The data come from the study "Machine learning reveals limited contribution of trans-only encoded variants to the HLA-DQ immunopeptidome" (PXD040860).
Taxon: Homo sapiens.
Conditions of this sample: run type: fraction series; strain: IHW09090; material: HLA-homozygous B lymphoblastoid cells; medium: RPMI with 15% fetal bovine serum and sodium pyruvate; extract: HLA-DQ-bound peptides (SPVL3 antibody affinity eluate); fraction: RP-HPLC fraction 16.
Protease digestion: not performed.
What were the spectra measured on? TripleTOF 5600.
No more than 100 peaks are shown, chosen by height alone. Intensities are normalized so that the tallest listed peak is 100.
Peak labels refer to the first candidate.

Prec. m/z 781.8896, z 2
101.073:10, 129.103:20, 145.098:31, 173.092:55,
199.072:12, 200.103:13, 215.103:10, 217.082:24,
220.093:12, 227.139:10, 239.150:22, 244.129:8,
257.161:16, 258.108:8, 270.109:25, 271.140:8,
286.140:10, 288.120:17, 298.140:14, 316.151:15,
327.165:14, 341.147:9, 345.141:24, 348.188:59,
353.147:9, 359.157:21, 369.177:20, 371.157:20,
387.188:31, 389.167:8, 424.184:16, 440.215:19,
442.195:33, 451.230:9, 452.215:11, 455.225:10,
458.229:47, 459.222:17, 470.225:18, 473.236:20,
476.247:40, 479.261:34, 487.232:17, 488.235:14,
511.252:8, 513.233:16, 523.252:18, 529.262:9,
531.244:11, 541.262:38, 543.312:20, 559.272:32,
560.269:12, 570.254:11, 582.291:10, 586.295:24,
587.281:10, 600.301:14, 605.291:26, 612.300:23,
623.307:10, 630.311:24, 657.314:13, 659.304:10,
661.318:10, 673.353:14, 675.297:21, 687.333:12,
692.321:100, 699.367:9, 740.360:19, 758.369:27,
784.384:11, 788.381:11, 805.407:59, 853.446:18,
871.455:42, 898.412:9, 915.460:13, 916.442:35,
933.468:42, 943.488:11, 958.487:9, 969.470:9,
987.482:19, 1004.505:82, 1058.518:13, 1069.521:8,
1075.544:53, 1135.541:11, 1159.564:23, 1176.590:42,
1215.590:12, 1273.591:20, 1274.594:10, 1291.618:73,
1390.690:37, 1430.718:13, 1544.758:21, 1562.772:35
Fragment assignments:
| m/z | ion |
|---|---|
| 220.09 | y(2)+ +SN |
| 348.19 | y(3)+ +K |
| 476.25 | y(4)+ +Q |
| 605.29 | y(5)+ +E |
| 692.32 | y(6)+ +S |
| 805.41 | y(7)+ +I |
| 933.47 | y(8)+ +Q |
| 1004.51 | y(9)+ +A |
| 1075.54 | y(10)+ +A |
| 1176.59 | y(11)+ +T |
| 1291.62 | y(12)+ +D |
| 1390.69 | y(13)+ +V |
| 173.09 | b(2)+ +TA |
| 387.19 | b(4)+ +VD |
| 559.27 | b(6)+ +TA |
| 630.31 | b(7)+ +A |
| 758.37 | b(8)+ +Q |
| 871.46 | b(9)+ +I |
| 958.49 | b(10)+ +S |
| 1215.59 | b(12)+ +EQ |
| 1430.72 | b(14)+ +KS |
| 459.22 | y(4)-NH3+ |
| 587.28 | y(5)-H2O+ |
| 675.30 | y(6)-NH3+ |
| 788.38 | y(7)-NH3+ |
| 915.46 | y(8)-H2O+ |
| 916.44 | y(8)-NH3+ |
| 987.48 | y(9)-NH3+ |
| 1058.52 | y(10)-NH3+ |
| 1159.56 | y(11)-NH3+ |
| 687.33 | y(13)-NH3++ |
| 369.18 | b(4)-H2O+ |
| 470.23 | b(5)-H2O+ |
| 541.26 | b(6)-H2O+ |
| 612.30 | b(7)-H2O+ |
| 740.36 | b(8)-H2O+ |
| 853.45 | b(9)-H2O+ |
| 1069.52 | b(11)-H2O+ |
| 145.10 | a(2)+ |
| 1562.77 | precursor+ |
| 199.07 | internal DT-H2O |
| 200.10 | internal AQ |
| 215.10 | internal VD |
| 217.08 | internal DT |
| 244.13 | internal TAA |
| 257.16 | internal QK |
| 258.11 | internal EQ |
| 270.11 | internal DTA-H2O |
| 271.14 | internal AAQ |
| 286.14 | internal AVD |
| 288.12 | internal DTA |
| 298.14 | internal VDT-H2O |
| 316.15 | internal VDT |
| 345.14 | internal SEQ |
| 359.16 | internal DTAA |
| 458.23 | internal QISE |
| 473.24 | internal SEQK |
Top candidate: TAVDTAAQISEQKSN 0.99
PTMs: none
Error: +4.0 ppm
Backbone bonds with an ion: 13 of 14
Neutral mass: 1561.765 Da